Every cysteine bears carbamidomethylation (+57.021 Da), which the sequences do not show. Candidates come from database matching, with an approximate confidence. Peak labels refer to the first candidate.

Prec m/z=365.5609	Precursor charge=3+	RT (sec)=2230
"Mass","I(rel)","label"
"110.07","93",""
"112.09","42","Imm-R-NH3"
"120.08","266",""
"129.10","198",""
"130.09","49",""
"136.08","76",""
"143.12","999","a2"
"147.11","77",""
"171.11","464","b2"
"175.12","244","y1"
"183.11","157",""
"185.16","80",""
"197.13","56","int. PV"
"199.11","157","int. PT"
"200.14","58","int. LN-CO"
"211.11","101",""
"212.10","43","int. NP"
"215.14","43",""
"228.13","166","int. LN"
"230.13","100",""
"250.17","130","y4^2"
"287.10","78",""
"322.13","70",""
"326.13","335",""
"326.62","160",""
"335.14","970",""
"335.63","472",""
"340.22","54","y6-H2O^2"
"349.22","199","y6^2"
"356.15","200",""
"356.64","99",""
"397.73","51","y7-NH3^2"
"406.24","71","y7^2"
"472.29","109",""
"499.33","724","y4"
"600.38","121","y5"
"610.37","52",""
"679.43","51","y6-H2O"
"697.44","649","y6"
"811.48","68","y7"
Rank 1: AVLNPTPVKR (secure)
Modifications: none | Elemental formula: C49H87N15O13 | Calculated mass: 1093.6608 Da | Share of listed intensity explained: 53% | Bonds covered: 6 of 9 | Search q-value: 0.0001 | Protein: Rho-related GTP-binding protein RhoG (RHOG, Q1RMI2) | Position in protein: 175-184 | Precursor neutral mass: 1093.661 Da

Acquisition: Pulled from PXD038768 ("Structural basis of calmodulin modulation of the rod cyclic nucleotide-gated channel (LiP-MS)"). The sample material stems from Bos taurus. Conditions of this sample: material: rod outer segment membranes. Proteolytic enzyme: trypsin. Mass spectrometer Orbitrap Exploris 480, fragmentation HCD.